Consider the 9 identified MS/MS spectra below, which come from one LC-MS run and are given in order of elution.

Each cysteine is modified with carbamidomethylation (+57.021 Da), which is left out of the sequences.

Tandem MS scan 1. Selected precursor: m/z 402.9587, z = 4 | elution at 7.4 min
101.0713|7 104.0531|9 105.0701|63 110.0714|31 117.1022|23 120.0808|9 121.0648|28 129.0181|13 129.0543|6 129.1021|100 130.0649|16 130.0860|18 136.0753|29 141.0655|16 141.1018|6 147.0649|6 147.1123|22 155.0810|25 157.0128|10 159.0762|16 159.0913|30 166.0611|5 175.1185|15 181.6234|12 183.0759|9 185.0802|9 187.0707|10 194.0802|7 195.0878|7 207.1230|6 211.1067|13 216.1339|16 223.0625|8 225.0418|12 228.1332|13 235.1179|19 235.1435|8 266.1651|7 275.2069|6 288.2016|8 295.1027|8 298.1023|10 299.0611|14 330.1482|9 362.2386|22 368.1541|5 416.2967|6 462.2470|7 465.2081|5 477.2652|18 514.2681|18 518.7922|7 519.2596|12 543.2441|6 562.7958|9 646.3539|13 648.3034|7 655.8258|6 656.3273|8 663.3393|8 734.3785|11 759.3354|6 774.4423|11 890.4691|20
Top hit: VQADAPHGVAWDSKK [99%]
PTMs: none
Precursor mass error: +0.1 ppm
Explained intensity: 42%
Ions assigned:
| m/z | ion |
|---|---|
| 129.1021 | y1-H2O |
| 110.0714 | immonium H |
| 159.0913 | immonium W |
| 147.1123 | y1 |
| 362.2386 | y3 |
| 890.4691 | y8 |
| 130.0860 | y1-NH3 |
| 477.2652 | y4 |
| 514.2681 | y9^2 |
| 228.1332 | b2 |
| 211.1067 | b2-NH3 |
| 181.6234 | y3^2 |
| 734.3785 | y6 |
| 562.7958 | y10^2 |
| 663.3393 | y5 |
| 656.3273 | y12^2+i |
| 462.2470 | internal-PHGVA |
| 101.0713 | immonium Q |
| 275.2069 | y2 |
| 759.3354 | b8-NH3 |
| 655.8258 | y12^2 |

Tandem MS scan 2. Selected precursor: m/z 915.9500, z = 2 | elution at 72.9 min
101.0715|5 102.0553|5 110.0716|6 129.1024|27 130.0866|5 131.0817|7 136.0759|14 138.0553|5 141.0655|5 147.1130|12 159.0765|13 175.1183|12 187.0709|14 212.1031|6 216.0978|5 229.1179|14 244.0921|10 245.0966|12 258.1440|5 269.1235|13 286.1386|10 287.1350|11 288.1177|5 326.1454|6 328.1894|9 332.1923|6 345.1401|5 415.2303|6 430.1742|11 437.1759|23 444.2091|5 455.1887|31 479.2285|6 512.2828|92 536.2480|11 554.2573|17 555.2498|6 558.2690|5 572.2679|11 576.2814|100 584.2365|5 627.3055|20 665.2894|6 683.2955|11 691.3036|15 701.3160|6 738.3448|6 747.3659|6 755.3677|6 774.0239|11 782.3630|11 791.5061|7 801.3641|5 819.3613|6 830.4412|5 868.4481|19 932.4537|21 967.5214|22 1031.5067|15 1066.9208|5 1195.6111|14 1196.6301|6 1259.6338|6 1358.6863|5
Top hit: GAGTGEVEVVIQDPM[Oxidation]GQK [99%]
PTMs: oxidation on M15
Precursor mass error: +1.4 ppm
Explained intensity: 80%
Ions assigned:
| m/z | ion |
|---|---|
| 576.2814 | y5 |
| 512.2828 | y5-CH4SO |
| 455.1887 | b6-H2O |
| 129.1024 | y1-H2O |
| 967.5214 | y9-CH4SO |
| 932.4537 | y8 |
| 627.3055 | y6-CH4SO |
| 868.4481 | y8-CH4SO |
| 554.2573 | b7-H2O |
| 1031.5067 | y9 |
| 691.3036 | y6 |
| 187.0709 | internal-GE |
| 229.1179 | internal-EV |
| 269.1235 | b4-H2O |
| 159.0765 | internal-GT |
| 147.1130 | y1 |
| 245.0966 | internal-PM[Oxidation] |
| 683.2955 | b8-H2O |
| 430.1742 | internal-PM[Oxidation]GQ |
| 572.2679 | b7 |
| 782.3630 | b9-H2O |
| 287.1350 | b4 |
| 286.1386 | internal-GEV |
| 244.0921 | internal-QD |
| 328.1894 | internal-VEV |
| 131.0817 | internal-GT-CO |
| 332.1923 | y3 |
| 819.3613 | y7 |
| 326.1454 | b5-H2O |
| 755.3677 | y7-CH4SO |
| 1259.6338 | y11 |
| 415.2303 | y4-CH4SO |
| 701.3160 | b8 |
| 479.2285 | y4 |
| 101.0715 | a2 |
| 288.1177 | internal-TGE |
| 216.0978 | internal-GTG |
| 345.1401 | internal-GTGE |
| 141.0655 | internal-GT-H2O |
| 801.3641 | y7-H2O |
| 1358.6863 | y12 |
| 130.0866 | y1-NH3 |
| 102.0553 | immonium E |
| 258.1440 | y2-NH3 |

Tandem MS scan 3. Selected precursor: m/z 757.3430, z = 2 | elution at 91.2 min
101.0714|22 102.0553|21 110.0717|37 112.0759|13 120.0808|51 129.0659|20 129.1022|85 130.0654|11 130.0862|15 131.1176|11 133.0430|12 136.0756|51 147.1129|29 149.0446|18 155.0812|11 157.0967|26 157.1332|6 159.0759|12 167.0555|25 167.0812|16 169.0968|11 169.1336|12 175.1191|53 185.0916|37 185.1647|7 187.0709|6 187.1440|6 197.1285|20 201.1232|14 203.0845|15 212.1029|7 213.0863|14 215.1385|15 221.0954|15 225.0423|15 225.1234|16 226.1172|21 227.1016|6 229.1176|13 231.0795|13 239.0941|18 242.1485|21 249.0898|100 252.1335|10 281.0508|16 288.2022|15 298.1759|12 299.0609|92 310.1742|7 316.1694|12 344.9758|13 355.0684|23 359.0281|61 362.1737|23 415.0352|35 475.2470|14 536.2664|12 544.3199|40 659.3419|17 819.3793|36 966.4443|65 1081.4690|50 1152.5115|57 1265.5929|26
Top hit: M[Oxidation]TLADFCDQQLR [99%]
PTMs: oxidation on M1
Precursor mass error: +0.9 ppm
Explained intensity: 41%
Ions assigned:
| m/z | ion |
|---|---|
| 249.0898 | b2 |
| 966.4443 | y7 |
| 1152.5115 | y9 |
| 175.1191 | y1 |
| 120.0808 | immonium F |
| 1081.4690 | y8 |
| 544.3199 | y4 |
| 185.0916 | b2-CH4SO |
| 819.3793 | y6 |
| 1265.5929 | y10 |
| 362.1737 | b3 |
| 101.0714 | immonium Q |
| 659.3419 | y5 |
| 221.0954 | a2 |
| 288.2022 | y2 |
| 231.0795 | b2-H2O |
| 133.0430 | immonium C(cam) |
| 298.1759 | b3-CH4SO |

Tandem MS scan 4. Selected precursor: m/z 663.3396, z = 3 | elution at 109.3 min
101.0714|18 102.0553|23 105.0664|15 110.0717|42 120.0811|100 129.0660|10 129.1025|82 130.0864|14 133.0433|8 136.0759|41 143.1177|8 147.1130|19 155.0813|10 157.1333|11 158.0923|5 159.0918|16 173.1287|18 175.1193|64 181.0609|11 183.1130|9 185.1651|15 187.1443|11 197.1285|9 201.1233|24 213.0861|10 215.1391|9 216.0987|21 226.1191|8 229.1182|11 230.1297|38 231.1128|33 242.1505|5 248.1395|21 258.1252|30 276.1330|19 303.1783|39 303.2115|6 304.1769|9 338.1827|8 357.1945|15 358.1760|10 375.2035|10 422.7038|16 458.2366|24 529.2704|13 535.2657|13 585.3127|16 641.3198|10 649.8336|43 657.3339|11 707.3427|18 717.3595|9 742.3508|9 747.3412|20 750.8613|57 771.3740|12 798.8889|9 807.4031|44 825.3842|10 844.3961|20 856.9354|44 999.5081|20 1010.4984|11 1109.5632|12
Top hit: QFVLSDEFSHLRPEQR [99%]
PTMs: none
Precursor mass error: +2.9 ppm
Explained intensity: 55%
Ions assigned:
| m/z | ion |
|---|---|
| 120.0811 | immonium F |
| 175.1193 | y1 |
| 750.8613 | y12^2 |
| 807.4031 | y13^2 |
| 856.9354 | y14^2 |
| 649.8336 | y10^2 |
| 110.0717 | immonium H |
| 303.1783 | y2 |
| 258.1252 | b2-H2O |
| 201.1233 | internal-LS |
| 102.0553 | immonium E |
| 248.1395 | a2 |
| 276.1330 | b2 |
| 707.3427 | y11^2 |
| 101.0714 | a1 |
| 173.1287 | internal-LS-CO |
| 585.3127 | y9^2 |
| 357.1945 | b3-H2O |
| 529.2704 | y4 |
| 657.3339 | parent-H2O^3 |
| 358.1760 | b3-NH3 |
| 641.3198 | y10-NH3^2 |
| 375.2035 | b3 |
| 798.8889 | y13-NH3^2 |
| 742.3508 | y12-NH3^2 |
| 183.1130 | internal-LS-H2O |
| 338.1827 | internal-SHL |
| 158.0923 | y1-NH3 |

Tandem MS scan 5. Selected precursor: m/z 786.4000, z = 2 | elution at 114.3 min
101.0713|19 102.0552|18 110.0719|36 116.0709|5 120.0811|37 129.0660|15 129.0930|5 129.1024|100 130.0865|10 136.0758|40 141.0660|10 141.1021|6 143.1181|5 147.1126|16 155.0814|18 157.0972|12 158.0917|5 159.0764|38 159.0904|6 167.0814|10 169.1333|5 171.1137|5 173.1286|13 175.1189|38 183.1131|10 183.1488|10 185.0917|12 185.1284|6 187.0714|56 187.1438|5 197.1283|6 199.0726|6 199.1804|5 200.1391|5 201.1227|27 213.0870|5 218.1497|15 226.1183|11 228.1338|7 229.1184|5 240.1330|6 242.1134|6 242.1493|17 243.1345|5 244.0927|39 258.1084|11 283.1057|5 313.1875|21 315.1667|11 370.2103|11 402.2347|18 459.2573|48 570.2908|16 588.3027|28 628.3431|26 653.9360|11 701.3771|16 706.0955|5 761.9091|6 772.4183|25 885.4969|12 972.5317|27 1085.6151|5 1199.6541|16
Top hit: DAGEGGLSLAIEGPSKA [99%]
PTMs: none
Precursor mass error: +1.0 ppm
Explained intensity: 45%
Ions assigned:
| m/z | ion |
|---|---|
| 187.0714 | b2 |
| 459.2573 | y5 |
| 244.0927 | b3 |
| 159.0764 | a2 |
| 588.3027 | y6 |
| 201.1227 | y2-NH3 |
| 972.5317 | y10 |
| 772.4183 | y8 |
| 313.1875 | internal-PSK |
| 402.2347 | y4 |
| 102.0552 | immonium E |
| 701.3771 | y7 |
| 1199.6541 | y13 |
| 570.2908 | y6-H2O |
| 218.1497 | y2 |
| 885.4969 | y9 |
| 258.1084 | internal-AGE |
| 315.1667 | internal-GGLS |
| 370.2103 | internal-GPSK |
| 228.1338 | internal-GGL |
| 242.1134 | internal-GPS |
| 200.1391 | y2-H2O |
| 1085.6151 | y11 |

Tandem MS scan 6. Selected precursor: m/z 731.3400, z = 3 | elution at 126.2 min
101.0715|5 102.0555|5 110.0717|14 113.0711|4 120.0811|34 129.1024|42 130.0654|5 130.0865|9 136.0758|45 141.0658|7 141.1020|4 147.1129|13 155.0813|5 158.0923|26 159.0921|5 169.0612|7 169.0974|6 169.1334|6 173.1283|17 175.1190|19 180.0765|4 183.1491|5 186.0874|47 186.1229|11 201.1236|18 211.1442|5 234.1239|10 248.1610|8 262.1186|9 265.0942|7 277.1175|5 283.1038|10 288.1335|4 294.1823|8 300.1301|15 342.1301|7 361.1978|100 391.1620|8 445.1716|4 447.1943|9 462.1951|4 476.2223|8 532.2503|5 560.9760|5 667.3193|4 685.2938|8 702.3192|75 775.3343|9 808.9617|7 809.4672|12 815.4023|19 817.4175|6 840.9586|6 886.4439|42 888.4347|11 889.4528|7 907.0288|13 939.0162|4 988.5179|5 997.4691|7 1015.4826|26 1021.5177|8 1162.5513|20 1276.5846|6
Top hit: VSGMAERNANFEALPEDWR [90%]
PTMs: none
Precursor mass error: -6.1 ppm
Explained intensity: 60%
Ions assigned:
| m/z | ion |
|---|---|
| 361.1978 | y2 |
| 702.3192 | y5 |
| 186.0874 | internal-NA |
| 886.4439 | y7 |
| 120.0811 | immonium F |
| 158.0923 | y1-NH3 |
| 1015.4826 | y8 |
| 1162.5513 | y9 |
| 175.1190 | y1 |
| 815.4023 | y6 |
| 300.1301 | internal-NAN |
| 234.1239 | internal-NF-CO |
| 262.1186 | internal-NF |
| 447.1943 | internal-NANF |
| 685.2938 | y5-NH3 |
| 391.1620 | internal-NFE |
| 476.2223 | y3 |
| 997.4691 | y8-H2O |
| 342.1301 | internal-PED |
| 169.0974 | b2-H2O |
| 1276.5846 | y10 |
| 277.1175 | internal-FE |
| 211.1442 | internal-LP |
| 183.1491 | internal-LP-CO |
| 102.0555 | immonium E |
| 159.0921 | immonium W |
| 462.1951 | internal-ANFE |

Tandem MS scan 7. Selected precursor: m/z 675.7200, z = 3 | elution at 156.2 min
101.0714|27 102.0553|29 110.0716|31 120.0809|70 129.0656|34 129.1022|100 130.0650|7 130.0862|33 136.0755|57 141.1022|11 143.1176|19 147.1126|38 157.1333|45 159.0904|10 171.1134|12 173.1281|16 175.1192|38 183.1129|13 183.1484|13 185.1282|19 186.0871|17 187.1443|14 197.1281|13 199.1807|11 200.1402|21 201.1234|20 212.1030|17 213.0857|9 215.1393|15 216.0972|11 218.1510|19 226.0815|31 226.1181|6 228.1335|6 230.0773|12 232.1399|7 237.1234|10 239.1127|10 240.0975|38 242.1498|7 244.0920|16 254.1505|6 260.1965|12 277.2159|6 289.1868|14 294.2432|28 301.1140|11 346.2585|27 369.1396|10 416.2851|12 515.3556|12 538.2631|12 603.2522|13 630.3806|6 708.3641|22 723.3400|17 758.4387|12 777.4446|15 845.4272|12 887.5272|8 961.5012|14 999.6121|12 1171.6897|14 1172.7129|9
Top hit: QQEGIANITALKDQLLAAK [90%]
PTMs: none
Precursor mass error: +5.7 ppm
Explained intensity: 36%
Ions assigned:
| m/z | ion |
|---|---|
| 129.1022 | y1-H2O |
| 147.1126 | y1 |
| 240.0975 | b2-NH3 |
| 130.0862 | y1-NH3 |
| 102.0553 | immonium E |
| 101.0714 | a1 |
| 200.1402 | y2-H2O |
| 201.1234 | y2-NH3 |
| 218.1510 | y2 |
| 723.3400 | b7-H2O |
| 1171.6897 | y11 |
| 289.1868 | y3 |
| 515.3556 | y5 |
| 758.4387 | y7 |
| 538.2631 | b5-H2O |
| 999.6121 | y9 |
| 239.1127 | b2-H2O |
| 369.1396 | b3-NH3 |
| 242.1498 | internal-GIA |

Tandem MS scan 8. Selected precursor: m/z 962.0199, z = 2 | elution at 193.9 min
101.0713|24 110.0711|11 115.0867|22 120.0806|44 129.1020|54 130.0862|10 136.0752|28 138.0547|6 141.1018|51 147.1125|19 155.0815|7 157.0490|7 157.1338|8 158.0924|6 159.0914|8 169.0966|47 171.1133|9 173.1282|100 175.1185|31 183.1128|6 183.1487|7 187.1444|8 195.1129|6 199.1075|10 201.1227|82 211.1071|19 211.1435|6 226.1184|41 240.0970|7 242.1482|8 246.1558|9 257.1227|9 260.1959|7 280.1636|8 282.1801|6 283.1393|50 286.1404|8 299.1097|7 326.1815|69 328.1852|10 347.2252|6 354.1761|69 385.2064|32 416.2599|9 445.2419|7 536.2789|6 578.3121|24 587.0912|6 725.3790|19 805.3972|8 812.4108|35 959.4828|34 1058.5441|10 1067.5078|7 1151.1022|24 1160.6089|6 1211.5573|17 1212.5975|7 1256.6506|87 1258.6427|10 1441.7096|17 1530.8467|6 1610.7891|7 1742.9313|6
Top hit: SLLPAGGAPTVFSFGSSSLK [99%]
PTMs: none
Precursor mass error: +5.4 ppm
Explained intensity: 55%
Ions assigned:
| m/z | ion |
|---|---|
| 173.1282 | a2 |
| 1256.6506 | y12 |
| 201.1227 | b2 |
| 354.1761 | internal-PAGGA |
| 129.1020 | y1-H2O |
| 283.1393 | internal-PAGG |
| 120.0806 | immonium F |
| 226.1184 | internal-PAG |
| 812.4108 | y8 |
| 959.4828 | y9 |
| 578.3121 | y6 |
| 147.1125 | y1 |
| 725.3790 | y7 |
| 1441.7096 | y15 |
| 1058.5441 | y10 |
| 130.0862 | y1-NH3 |
| 257.1227 | internal-AGGA |
| 445.2419 | internal-PTVF |
| 260.1959 | y2 |
| 282.1801 | internal-LPA |
| 183.1128 | b2-H2O |
| 347.2252 | y3 |

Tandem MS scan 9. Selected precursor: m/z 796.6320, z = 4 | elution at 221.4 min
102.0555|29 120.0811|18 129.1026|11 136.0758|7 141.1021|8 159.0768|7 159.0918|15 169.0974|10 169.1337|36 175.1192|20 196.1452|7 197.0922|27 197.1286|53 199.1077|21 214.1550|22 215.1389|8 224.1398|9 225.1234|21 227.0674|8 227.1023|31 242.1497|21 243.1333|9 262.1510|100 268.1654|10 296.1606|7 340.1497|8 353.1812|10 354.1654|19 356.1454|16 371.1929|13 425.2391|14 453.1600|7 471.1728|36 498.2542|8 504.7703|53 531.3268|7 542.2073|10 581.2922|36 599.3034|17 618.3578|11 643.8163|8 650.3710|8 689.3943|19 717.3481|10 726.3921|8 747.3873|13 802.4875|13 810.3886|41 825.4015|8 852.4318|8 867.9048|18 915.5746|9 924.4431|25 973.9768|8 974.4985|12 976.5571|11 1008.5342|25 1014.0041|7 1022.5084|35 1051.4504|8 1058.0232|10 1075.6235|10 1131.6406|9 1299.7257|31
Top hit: QLELDPEEDAPVLDWFYDHQPLRDSR [99%]
PTMs: none
Precursor mass error: +1.4 ppm
Explained intensity: 77%
Ions assigned:
| m/z | ion |
|---|---|
| 262.1510 | y2 |
| 197.1286 | internal-PV |
| 504.7703 | y8^2 |
| 810.3886 | y12^2 |
| 169.1337 | internal-PV-CO |
| 471.1728 | internal-DPEE |
| 581.2922 | b5-H2O |
| 1022.5084 | y16^2 |
| 227.1023 | internal-PE |
| 102.0555 | immonium E |
| 1008.5342 | y8 |
| 924.4431 | y14^2 |
| 214.1550 | a2 |
| 199.1077 | internal-PE-CO |
| 225.1234 | b2-NH3 |
| 242.1497 | b2 |
| 175.1192 | y1 |
| 354.1654 | b3-NH3 |
| 867.9048 | y13^2 |
| 120.0811 | immonium F |
| 599.3034 | b5 |
| 356.1454 | internal-PEE |
| 159.0918 | immonium W |
| 425.2391 | internal-PVLD |
| 371.1929 | b3 |
| 169.0974 | internal-AP |
| 1058.0232 | y17^2 |
| 717.3481 | y11^2 |
| 268.1654 | internal-APV |
| 353.1812 | b3-H2O |
| 542.2073 | internal-PEEDA |
| 243.1333 | internal-LE |
| 224.1398 | b2-H2O |
| 215.1389 | internal-LE-CO |
| 825.4015 | b7 |
| 643.8163 | y10^2 |
| 141.1021 | internal-AP-CO |
| 1051.4504 | b9-H2O |
| 973.9768 | y15^2 |
| 726.3921 | y6-NH3 |
| 136.0758 | immonium Y |

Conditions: Source organism: Homo sapiens. Sample details: material: peripheral blood mononuclear cells; treatment: inflammatory stimulation plus dexamethasone; extract: nuclear proteins; method: Q Exactive LC-MS/MS. These are HCD spectra.